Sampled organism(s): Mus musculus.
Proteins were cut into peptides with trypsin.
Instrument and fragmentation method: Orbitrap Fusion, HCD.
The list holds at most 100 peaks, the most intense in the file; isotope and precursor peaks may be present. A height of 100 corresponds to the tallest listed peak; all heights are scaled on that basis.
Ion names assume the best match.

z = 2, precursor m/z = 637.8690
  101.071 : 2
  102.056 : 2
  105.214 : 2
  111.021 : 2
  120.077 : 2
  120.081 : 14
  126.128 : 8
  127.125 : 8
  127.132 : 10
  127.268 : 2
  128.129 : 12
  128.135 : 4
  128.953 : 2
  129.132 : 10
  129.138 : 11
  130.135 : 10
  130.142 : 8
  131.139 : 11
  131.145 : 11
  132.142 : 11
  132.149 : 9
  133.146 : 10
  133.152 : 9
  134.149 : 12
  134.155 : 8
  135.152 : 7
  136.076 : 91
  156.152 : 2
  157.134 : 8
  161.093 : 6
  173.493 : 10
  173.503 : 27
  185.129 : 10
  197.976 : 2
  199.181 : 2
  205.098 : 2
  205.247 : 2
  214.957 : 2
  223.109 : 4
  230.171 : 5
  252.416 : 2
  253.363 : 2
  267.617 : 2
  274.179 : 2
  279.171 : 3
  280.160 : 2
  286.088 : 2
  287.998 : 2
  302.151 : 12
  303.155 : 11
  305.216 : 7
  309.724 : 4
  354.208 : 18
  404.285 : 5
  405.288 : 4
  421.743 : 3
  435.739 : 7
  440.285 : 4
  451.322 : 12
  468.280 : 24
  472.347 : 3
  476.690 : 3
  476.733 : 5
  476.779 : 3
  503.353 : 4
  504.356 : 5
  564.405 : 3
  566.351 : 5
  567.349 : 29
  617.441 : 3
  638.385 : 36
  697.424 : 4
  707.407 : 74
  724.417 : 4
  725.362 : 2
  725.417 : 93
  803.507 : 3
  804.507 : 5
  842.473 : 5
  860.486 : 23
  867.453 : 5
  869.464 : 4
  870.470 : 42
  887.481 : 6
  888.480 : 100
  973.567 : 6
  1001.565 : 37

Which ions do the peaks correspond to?
161.093 -> y2 +AA, 274.179 -> y3 +L, 468.280 -> b1 +[+304.2071]-Y, 567.349 -> b2 +V, 725.417 -> b4 +AS, 888.480 -> b5 +Y, 1001.565 -> b6 +L, 707.407 -> b4-H2O, 870.470 -> b5-H2O, 440.285 -> a1, 697.424 -> a4, 860.486 -> a5, 973.567 -> a6, 157.134 -> LA-CO internal, 185.129 -> LA internal, 136.076 -> Imm-Y, 305.216 -> cleaved tag, 126.128 -> tag reporter, 127.125 -> tag reporter, 127.132 -> tag reporter, 128.129 -> tag reporter, 128.135 -> tag reporter, 129.132 -> tag reporter, 129.138 -> tag reporter, 130.135 -> tag reporter, 130.142 -> tag reporter, 131.139 -> tag reporter, 131.145 -> tag reporter, 132.142 -> tag reporter, 132.149 -> tag reporter, 133.146 -> tag reporter, 133.152 -> tag reporter, 134.149 -> tag reporter, 134.155 -> tag reporter, 135.152 -> tag reporter

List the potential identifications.
[+304.2071]-YVASYLLAA
Confidence in the match: firm, 99%
Runners-up: none found

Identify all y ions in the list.
y2 and y3.

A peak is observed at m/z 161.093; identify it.
The m/z 161.093 peak is y2, meaning the last 2 residues (AA), charge 1+.